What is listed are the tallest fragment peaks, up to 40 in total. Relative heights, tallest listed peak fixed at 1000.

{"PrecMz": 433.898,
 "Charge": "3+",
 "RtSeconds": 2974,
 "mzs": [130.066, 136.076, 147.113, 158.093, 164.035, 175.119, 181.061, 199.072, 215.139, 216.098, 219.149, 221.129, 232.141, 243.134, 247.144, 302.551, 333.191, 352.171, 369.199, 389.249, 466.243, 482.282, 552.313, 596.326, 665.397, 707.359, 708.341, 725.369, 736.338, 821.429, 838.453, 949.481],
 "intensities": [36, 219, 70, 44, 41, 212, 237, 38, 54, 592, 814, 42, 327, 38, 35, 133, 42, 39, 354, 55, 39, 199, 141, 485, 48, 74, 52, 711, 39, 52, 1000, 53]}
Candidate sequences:
* FVSQLENLHGR: 99%
Matched intensity: 81%
Backbone bonds with an ion: 8 of 10
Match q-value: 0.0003
Source protein: diaminopimelate epimerase (KK1_010037, A0A151TUP8)
Protein positions: 158-168
Taxon: Cajanus cajan
Measured neutral mass: 1298.672 Da
Stretches of unproven order: F1-V2, S3-Q4
Assigned peaks:
  838.45 y7
  219.15 a2
  725.37 y6
  216.10 internal SQ
  596.33 y5
  369.20 y3
  232.14 y2
  175.12 y1
  482.28 y4
  707.36 y6-H2O
  215.14 internal LE-CO
  949.48 y8-NH3
  821.43 y7-NH3
  708.34 y6-NH3
  158.09 y1-NH3
  352.17 y3-NH3
  243.13 internal LE
  247.14 b2

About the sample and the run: organism=Cajanus cajan. Recorded for this sample: material: leaf. The peptides come from proteins digested with trypsin. Instrument for these spectra: Q Exactive HF.